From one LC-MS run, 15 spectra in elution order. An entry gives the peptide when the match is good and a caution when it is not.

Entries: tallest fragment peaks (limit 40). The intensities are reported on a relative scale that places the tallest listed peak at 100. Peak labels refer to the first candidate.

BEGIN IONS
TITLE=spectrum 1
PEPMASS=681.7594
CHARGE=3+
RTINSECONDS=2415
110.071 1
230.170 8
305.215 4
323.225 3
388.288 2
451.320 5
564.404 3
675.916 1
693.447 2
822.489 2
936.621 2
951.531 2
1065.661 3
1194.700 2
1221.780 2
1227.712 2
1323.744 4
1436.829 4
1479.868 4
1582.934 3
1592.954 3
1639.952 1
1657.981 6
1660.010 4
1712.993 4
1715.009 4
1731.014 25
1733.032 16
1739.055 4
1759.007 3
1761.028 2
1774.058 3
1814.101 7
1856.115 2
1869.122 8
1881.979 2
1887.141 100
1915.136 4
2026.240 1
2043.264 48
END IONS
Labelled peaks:
* 451.320 = y1
* 564.404 = y2
* 693.447 = y3
* 822.489 = y4
* 951.531 = y5
* 1221.780 = b5
* 675.916 = b6++
* 1479.868 = b7
* 1592.954 = b8
* 2043.264 = precursor
* 305.215 = cleaved tag
Ranked matches:
* LNK[TMTpro]K[TMTpro]EEELK[TMTpro], 90%
Protein's organism: Rattus norvegicus
Neutral mass: 2042.256 Da

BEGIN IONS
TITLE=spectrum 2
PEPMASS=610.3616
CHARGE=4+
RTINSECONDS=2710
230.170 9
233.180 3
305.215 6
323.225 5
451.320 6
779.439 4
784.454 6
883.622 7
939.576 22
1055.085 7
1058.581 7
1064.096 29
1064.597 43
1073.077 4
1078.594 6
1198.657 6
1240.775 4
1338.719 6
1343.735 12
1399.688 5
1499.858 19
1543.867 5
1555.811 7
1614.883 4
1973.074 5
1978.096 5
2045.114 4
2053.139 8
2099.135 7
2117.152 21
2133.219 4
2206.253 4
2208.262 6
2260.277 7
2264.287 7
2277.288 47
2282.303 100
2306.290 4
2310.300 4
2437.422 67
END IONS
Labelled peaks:
* 451.320 = y1
* 883.622 = y2
* 1240.775 = y5
* 1499.858 = y8
* 1614.883 = y9
* 939.576 = b3
* 1198.657 = b6
* 1555.811 = b9
* 305.215 = cleaved tag
Ranked matches:
* [TMTpro]-SK[TMTpro]N[Deamidated]GSDELDK[TMTpro]K[TMTpro], 75%
Neutral mass: 2437.417 Da

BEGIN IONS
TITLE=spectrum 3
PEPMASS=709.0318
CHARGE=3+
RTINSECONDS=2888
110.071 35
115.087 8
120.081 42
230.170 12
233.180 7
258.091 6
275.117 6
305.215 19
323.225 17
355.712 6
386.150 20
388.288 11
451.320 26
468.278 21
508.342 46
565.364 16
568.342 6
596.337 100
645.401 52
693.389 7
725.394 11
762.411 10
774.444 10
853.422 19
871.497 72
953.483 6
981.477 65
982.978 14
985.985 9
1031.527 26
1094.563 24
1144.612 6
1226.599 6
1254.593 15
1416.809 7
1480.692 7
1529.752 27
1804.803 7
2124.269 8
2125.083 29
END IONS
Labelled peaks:
* 451.320 = y1
* 508.342 = y2
* 645.401 = y3
* 774.444 = y4
* 871.497 = y5
* 1031.527 = y6
* 1144.612 = y7
* 1529.752 = y10
* 468.278 = b1
* 596.337 = b2
* 693.389 = b3
* 853.422 = b4
* 981.477 = b5
* 1094.563 = b6
* 1254.593 = b7
* 1480.692 = b9
* 568.342 = a2
* 953.483 = a5
* 1226.599 = a7
* 2125.083 = precursor
* 258.091 = int PC[Carbamidomethyl]
* 386.150 = int QPC[Carbamidomethyl]
* 110.071 = immonium H
* 305.215 = cleaved tag
Ranked matches:
* [TMTpro]-YQPC[Carbamidomethyl]QLC[Carbamidomethyl]PEHGK[TMTpro], 99%
Neutral mass: 2124.074 Da

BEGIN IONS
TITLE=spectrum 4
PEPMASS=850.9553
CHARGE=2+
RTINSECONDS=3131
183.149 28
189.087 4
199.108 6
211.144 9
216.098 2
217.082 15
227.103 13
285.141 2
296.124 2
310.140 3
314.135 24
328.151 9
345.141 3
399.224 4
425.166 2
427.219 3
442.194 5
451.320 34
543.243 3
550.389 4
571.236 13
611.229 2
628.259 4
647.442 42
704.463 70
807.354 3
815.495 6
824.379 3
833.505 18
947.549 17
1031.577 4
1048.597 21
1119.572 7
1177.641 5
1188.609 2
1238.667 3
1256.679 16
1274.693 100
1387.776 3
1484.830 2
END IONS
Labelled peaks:
* 451.320 = y1
* 550.389 = y2
* 647.442 = y3
* 704.463 = y4
* 833.505 = y5
* 947.549 = y6
* 1048.597 = y7
* 1177.641 = y8
* 1274.693 = y9
* 1387.776 = y10
* 1484.830 = y11
* 217.082 = b2
* 314.135 = b3
* 427.219 = b4
* 815.495 = y5-H2O
* 1031.577 = y7-NH3
* 1256.679 = y9-H2O
* 296.124 = b3-H2O
* 189.087 = a2
* 399.224 = a4
* 183.149 = int PI-CO
* 199.108 = int EP-CO
* 211.144 = int PI
* 216.098 = int TN
* 227.103 = int EP
* 310.140 = int PET-H2O
* 328.151 = int PET
* 345.141 = int ETN
* 442.194 = int PETN
* 571.236 = int PETNE
* 628.259 = int PETNEG
Ranked matches:
* SEPIPETNEGPVK[TMTpro], 99%
Protein's organism: Rattus norvegicus
Neutral mass: 1699.896 Da

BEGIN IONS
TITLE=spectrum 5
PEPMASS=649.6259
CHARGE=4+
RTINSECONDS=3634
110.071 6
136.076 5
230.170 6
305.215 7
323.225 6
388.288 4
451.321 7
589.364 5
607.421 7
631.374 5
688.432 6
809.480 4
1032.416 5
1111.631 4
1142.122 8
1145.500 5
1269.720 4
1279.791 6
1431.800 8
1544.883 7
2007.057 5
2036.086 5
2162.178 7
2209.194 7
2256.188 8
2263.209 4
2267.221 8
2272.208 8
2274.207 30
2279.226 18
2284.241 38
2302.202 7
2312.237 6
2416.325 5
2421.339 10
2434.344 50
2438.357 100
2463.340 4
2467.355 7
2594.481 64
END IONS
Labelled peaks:
* 451.321 = y1
* 607.421 = y2
* 809.480 = y4
* 1431.800 = b7
* 1544.883 = b8
* 136.076 = immonium Y
* 305.215 = cleaved tag
Ranked matches:
* [TMTpro]-VK[TMTpro]EESSYLLESN[Deamidated]RK[TMTpro], 80%
Neutral mass: 2594.474 Da

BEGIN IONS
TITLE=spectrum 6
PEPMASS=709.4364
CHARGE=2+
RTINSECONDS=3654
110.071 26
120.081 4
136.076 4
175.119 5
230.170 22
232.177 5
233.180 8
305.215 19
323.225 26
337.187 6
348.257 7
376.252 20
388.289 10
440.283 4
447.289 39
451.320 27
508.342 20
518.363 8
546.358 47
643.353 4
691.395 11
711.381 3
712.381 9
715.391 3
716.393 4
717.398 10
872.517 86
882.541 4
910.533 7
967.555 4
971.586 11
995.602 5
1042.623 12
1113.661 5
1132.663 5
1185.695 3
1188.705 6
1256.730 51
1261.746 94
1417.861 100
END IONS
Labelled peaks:
* 451.320 = y1
* 508.342 = y2
* 872.517 = y6
* 971.586 = y7
* 1042.623 = y8
* 376.252 = b1
* 447.289 = b2
* 546.358 = b3
* 910.533 = b7
* 967.555 = b8
* 348.257 = a1
* 518.363 = a3
* 882.541 = a7
* 1417.861 = precursor
* 305.215 = cleaved tag
Ranked matches:
* [TMTpro]-AAVPD[Dehydrated]AVGK[TMTpro], 85%
Neutral mass: 1416.858 Da

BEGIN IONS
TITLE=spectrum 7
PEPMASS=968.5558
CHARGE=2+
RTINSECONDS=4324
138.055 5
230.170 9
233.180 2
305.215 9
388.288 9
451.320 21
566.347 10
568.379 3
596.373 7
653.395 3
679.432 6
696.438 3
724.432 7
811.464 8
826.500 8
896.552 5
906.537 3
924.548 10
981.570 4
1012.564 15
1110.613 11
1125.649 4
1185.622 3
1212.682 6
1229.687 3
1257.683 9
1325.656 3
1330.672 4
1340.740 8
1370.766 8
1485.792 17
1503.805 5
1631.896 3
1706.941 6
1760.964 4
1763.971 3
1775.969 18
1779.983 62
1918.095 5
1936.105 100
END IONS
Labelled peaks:
* 451.320 = y1
* 566.347 = y2
* 679.432 = y3
* 826.500 = y4
* 1012.564 = y6
* 1125.649 = y7
* 1212.682 = y8
* 1340.740 = y10
* 1503.805 = y11
* 596.373 = b2
* 653.395 = b3
* 724.432 = b4
* 811.464 = b5
* 924.548 = b6
* 981.570 = b7
* 1110.613 = b8
* 1257.683 = b9
* 1370.766 = b10
* 1485.792 = b11
* 906.537 = b6-H2O
* 568.379 = a2
* 696.438 = a4
* 896.552 = a6
* 1229.687 = a9
* 1936.105 = precursor
* 305.215 = cleaved tag
Ranked matches:
* K[TMTpro]YGASIGEFIDK[TMTpro], 95%
Protein's organism: Rattus norvegicus
Neutral mass: 1935.097 Da

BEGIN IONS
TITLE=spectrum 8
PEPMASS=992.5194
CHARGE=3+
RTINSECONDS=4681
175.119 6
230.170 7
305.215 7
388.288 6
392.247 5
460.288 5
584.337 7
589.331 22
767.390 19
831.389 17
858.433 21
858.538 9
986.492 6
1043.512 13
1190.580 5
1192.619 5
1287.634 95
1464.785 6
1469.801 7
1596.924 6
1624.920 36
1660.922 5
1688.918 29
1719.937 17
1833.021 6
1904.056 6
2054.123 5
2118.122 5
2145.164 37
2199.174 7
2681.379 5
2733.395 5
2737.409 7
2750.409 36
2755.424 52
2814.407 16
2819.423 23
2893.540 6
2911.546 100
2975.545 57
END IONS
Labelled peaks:
* 175.119 = y1
* 460.288 = y4
* 589.331 = y5
* 858.433 = y8
* 986.492 = y10
* 1043.512 = y11
* 1190.580 = y12
* 1287.634 = y13
* 1719.937 = y14
* 1833.021 = y15
* 1904.056 = y16
* 2145.164 = y19
* 392.247 = b1
* 831.389 = b4
* 1688.918 = b10
* 2118.122 = b15
* 767.390 = b4-CH4SO
* 1192.619 = b9-CH4SO
* 1624.920 = b10-CH4SO
* 2054.123 = b15-CH4SO
* 1660.922 = a10
* 2975.545 = precursor
* 858.538 = int PGSALK[TMTpro]
* 305.215 = cleaved tag
Ranked matches:
* [TMTpro]-SM[Oxidation]YEPGSALK[TMTpro]PFGGAPGDELATR, 99%
Protein's organism: Rattus norvegicus
Neutral mass: 2974.536 Da

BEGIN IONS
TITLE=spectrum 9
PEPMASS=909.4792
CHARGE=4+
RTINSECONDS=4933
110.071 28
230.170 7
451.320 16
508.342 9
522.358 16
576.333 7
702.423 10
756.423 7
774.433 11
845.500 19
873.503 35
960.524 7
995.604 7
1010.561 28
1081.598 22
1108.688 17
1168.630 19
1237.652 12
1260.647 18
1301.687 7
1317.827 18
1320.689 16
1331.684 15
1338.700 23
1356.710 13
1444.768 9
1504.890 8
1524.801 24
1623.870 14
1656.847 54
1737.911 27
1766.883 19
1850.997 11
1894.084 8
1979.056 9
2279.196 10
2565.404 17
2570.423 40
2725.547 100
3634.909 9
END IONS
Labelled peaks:
* 451.320 = y1
* 522.358 = y2
* 845.500 = y4
* 960.524 = y5
* 1260.647 = y8
* 1331.684 = y9
* 1444.768 = y10
* 1656.847 = y12
* 2279.196 = y18
* 576.333 = b3
* 774.433 = b5
* 873.503 = b6
* 1010.561 = b7
* 1081.598 = b8
* 1168.630 = b9
* 1356.710 = b11
* 1524.801 = b13
* 1623.870 = b14
* 1737.911 = b15
* 1850.997 = b16
* 1979.056 = b17
* 1766.883 = y13-H2O
* 756.423 = b5-H2O
* 1237.652 = b10-H2O
* 1338.700 = b11-H2O
* 3634.909 = precursor
* 110.071 = immonium H
Ranked matches:
* [TMTpro]-SPSPTVHASSTPAVNIQPDIAGGWDWHAK[TMTpro], 99%
Protein's organism: Rattus norvegicus
Neutral mass: 3633.888 Da

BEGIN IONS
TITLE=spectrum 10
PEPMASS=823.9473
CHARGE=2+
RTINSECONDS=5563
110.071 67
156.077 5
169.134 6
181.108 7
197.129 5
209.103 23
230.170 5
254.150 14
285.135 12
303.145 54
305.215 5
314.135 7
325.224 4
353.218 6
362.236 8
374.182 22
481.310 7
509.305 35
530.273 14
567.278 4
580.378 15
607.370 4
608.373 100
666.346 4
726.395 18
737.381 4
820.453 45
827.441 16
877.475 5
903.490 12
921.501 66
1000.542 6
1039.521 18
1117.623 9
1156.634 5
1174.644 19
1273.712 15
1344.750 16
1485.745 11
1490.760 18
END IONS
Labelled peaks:
* 303.145 = y2
* 374.182 = y3
* 530.273 = y5
* 726.395 = y7
* 827.441 = y8
* 1039.521 = y10
* 362.236 = b1
* 509.305 = b2
* 608.373 = b3
* 820.453 = b5
* 921.501 = b6
* 1117.623 = b8
* 1174.644 = b9
* 1273.712 = b10
* 1344.750 = b11
* 285.135 = y2-H2O
* 903.490 = b6-H2O
* 1000.542 = b7-H2O
* 1156.634 = b9-H2O
* 481.310 = a2
* 580.378 = a3
* 169.134 = int VP-CO
* 181.108 = int AH-CO
* 197.129 = int VP
* 209.103 = int AH
* 254.150 = int PVG
* 314.135 = int PDT
* 353.218 = int PVGV
* 567.278 = int PDTPVG
* 110.071 = immonium H
* 305.215 = cleaved tag
Ranked matches:
* [TMTpro]-GFVPDTPVGVAHF, 99%
Protein's organism: Rattus norvegicus
Neutral mass: 1645.880 Da

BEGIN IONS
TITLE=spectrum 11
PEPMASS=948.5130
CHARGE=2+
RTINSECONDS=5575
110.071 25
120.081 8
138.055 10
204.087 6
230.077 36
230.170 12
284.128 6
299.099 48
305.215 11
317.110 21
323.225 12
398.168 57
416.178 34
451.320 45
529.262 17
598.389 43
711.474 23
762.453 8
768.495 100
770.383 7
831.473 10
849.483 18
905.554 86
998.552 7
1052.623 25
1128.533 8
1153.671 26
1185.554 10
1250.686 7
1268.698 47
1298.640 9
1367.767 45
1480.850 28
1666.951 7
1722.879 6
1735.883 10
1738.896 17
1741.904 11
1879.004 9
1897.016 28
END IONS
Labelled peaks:
* 451.320 = y1
* 598.389 = y2
* 711.474 = y3
* 768.495 = y4
* 905.554 = y5
* 1052.623 = y6
* 1153.671 = y7
* 1268.698 = y8
* 1367.767 = y9
* 1480.850 = y10
* 1666.951 = y12
* 230.077 = b2
* 317.110 = b3
* 416.178 = b4
* 529.262 = b5
* 1128.533 = b10
* 1185.554 = b11
* 1298.640 = b12
* 1250.686 = y8-H2O
* 299.099 = b3-H2O
* 398.168 = b4-H2O
* 110.071 = immonium H
* 120.081 = immonium F
* 305.215 = cleaved tag
Ranked matches:
* NDSVIVDTFHGLFK[TMTpro], 99%
Neutral mass: 1895.011 Da

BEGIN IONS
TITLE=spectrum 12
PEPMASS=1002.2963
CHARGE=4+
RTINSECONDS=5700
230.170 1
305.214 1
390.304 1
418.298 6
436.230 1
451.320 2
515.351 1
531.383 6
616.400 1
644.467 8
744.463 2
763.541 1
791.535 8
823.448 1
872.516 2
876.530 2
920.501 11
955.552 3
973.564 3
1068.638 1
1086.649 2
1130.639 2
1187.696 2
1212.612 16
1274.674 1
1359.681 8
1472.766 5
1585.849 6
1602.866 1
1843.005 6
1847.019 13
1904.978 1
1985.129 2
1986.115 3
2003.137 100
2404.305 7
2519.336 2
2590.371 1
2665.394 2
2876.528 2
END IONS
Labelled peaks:
* 451.320 = y1
* 823.448 = y5
* 920.501 = y6
* 1130.639 = y8
* 2404.305 = y20
* 2519.336 = y21
* 2590.371 = y22
* 515.351 = b2
* 616.400 = b3
* 744.463 = b4
* 872.516 = b5
* 973.564 = b6
* 1086.649 = b7
* 1187.696 = b8
* 1602.866 = b12
* 2876.528 = b24
* 955.552 = b6-H2O
* 1068.638 = b7-H2O
* 1585.849 = b12-NH3
* 305.214 = cleaved tag
Ranked matches:
* [TMTpro]-PLTQQTLTTQADPSSEERPPALPLPLPGGEEK[TMTpro], 85%
Protein's organism: Rattus norvegicus
Neutral mass: 4005.156 Da

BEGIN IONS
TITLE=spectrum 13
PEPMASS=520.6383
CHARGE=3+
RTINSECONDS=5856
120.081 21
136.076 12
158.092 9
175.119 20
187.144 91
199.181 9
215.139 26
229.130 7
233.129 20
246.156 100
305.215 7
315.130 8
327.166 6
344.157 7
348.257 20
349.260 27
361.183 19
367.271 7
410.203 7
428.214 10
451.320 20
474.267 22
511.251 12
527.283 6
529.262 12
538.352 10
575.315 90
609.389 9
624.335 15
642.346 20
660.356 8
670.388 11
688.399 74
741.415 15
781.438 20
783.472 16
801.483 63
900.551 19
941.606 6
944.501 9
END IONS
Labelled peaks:
* 175.119 = y1
* 246.156 = y2
* 361.183 = y3
* 474.267 = y4
* 575.315 = y5
* 688.399 = y6
* 801.483 = y7
* 900.551 = y8
* 215.139 = b2
* 660.356 = b7
* 158.092 = y1-NH3
* 229.130 = y2-NH3
* 344.157 = y3-NH3
* 670.388 = y6-H2O
* 783.472 = y7-H2O
* 529.262 = b6-H2O
* 642.346 = b7-H2O
* 741.415 = b8-H2O
* 187.144 = a2
Ranked matches:
* TLTSGSLVLLTLDAR, 99%
Neutral mass: 1558.893 Da

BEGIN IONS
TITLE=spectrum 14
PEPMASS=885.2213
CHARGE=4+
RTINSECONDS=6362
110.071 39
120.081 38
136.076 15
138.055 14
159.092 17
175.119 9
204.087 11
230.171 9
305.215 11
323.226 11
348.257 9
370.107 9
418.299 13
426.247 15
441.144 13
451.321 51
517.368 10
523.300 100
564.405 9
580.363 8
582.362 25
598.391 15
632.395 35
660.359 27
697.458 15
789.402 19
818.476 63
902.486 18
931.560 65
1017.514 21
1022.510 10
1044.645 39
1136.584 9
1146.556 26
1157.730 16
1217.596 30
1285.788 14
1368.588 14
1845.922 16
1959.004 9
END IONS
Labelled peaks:
* 451.321 = y1
* 598.391 = y2
* 697.458 = y3
* 1022.510 = b6
* 523.300 = y6-NH3++
* 110.071 = immonium H
* 120.081 = immonium F
* 305.215 = cleaved tag
Ranked matches:
* [TMTpro]-TEPFENHSAM[Oxidation]EIAEQLTLLDHLVFK[TMTpro] selected as M+1, 55%
Neutral mass: 3536.856 Da (M+1 peak)

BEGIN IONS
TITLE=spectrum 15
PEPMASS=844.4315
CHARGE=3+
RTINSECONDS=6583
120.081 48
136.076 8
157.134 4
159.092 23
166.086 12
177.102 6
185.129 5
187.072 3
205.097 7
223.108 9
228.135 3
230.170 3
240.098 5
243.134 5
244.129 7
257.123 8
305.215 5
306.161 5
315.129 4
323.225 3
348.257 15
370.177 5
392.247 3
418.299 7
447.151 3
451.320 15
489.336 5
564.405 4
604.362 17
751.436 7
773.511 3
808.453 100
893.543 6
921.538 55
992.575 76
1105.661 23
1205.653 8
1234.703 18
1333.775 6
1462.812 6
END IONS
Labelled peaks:
* 166.086 = y1
* 223.108 = y2
* 370.177 = y3
* 418.299 = b1
* 489.336 = b2
* 604.362 = b3
* 751.436 = b4
* 808.453 = b5
* 921.538 = b6
* 992.575 = b7
* 1105.661 = b8
* 1234.703 = b9
* 1333.775 = b10
* 1462.812 = b11
* 205.097 = y2-H2O
* 893.543 = a6
* 157.134 = int LA-CO
* 185.129 = int LA
* 187.072 = int AD
* 243.134 = int IE
* 257.123 = int QQ
* 315.129 = int GEQ
* 120.081 = immonium F
* 159.092 = immonium W
* 305.215 = cleaved tag
Ranked matches:
* [TMTpro]-LADFGLAIEVEGEQQAWFGF, 99%
Protein's organism: Rattus norvegicus
Neutral mass: 2530.273 Da

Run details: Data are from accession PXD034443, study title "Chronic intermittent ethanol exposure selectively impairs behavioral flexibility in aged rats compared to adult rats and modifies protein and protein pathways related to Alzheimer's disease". Sample: Rattus norvegicus. Sample details: material: hippocampus; time: young adult (8 weeks old at start); tmt mix: ethanol gavage and water gavage rats; fraction: 3. The enzyme used for digestion was trypsin. The peptides were measured on Q Exactive HF.